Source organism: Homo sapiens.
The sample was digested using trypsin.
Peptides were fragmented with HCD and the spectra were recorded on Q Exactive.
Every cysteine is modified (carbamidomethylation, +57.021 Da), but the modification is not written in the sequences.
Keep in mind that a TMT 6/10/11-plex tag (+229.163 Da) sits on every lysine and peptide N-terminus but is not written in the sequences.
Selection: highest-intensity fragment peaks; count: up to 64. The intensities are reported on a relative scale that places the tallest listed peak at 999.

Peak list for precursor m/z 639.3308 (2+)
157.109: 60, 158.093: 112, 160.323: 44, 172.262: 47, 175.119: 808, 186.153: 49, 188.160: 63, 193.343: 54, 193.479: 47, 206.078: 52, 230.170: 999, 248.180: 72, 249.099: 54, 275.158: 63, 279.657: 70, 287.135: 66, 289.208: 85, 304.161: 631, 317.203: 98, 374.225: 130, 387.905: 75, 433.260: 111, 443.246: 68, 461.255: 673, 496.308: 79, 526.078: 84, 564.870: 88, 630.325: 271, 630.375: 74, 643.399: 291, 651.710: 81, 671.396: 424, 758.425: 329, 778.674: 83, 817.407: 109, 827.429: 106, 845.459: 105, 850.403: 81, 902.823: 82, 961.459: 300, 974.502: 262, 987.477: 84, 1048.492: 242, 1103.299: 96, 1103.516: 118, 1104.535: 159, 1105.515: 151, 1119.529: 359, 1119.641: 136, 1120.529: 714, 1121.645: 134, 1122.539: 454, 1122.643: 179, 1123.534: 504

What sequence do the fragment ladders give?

The 2+ precursor ion, m/z 639.3308, has neutral mass 1276.647 Da.

With water plus a proton (19.018) as the starting point, the y ladder from the C-terminus reads:
y1 175.119: +156.101 = R
y2 304.161: +129.042 = E
y? 817.407: +513.246 = an unassigned stretch
y? 961.459: +144.052 = maybe G + S; order not shown
Subtract the last y ion from the whole peptide (MH+): 316.20 = S with the terminal +229.16

b ions in order from the N-terminus, measured from a proton (1.007):
b1 317.203: +316.196 = S with the terminal +229.16
b2 374.225: +57.022 = G
b3 461.255: +87.030 = S
b5 671.396: +210.141 = maybe L/I + P; order not shown
b6 758.425: +87.029 = S
b7 845.459: +87.034 = S
b8 974.502: +129.043 = E
Difference between MH+ less water and the last b ion: 285.14 = maybe E + R, or V + W; order not shown

From these steps alone: SGS<210.141>SSEER.

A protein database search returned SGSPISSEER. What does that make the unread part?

Gap 210.141 -> PI (210.137)
Peptide mass: 1276.646 Da (calculated).

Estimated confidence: very strong
Peak annotations:
| m/z | ion |
|---|---|
| 157.109 | y1-H2O+ |
| 158.093 | y1-NH3+ |
| 175.119 | y1+ |
| 230.170 | cleaved tag |
| 287.135 | y2-NH3+ |
| 289.208 | a1+ |
| 304.161 | y2+ |
| 317.203 | b1+ |
| 374.225 | b2+ |
| 433.260 | a3+ |
| 443.246 | b3-H2O+ |
| 461.255 | b3+ |
| 630.325 | precursor-H2O++ |
| 643.399 | a5+ |
| 671.396 | b5+ |
| 758.425 | b6+ |
| 817.407 | y7+ |
| 845.459 | b7+ |
| 961.459 | y9+ |
| 974.502 | b8+ |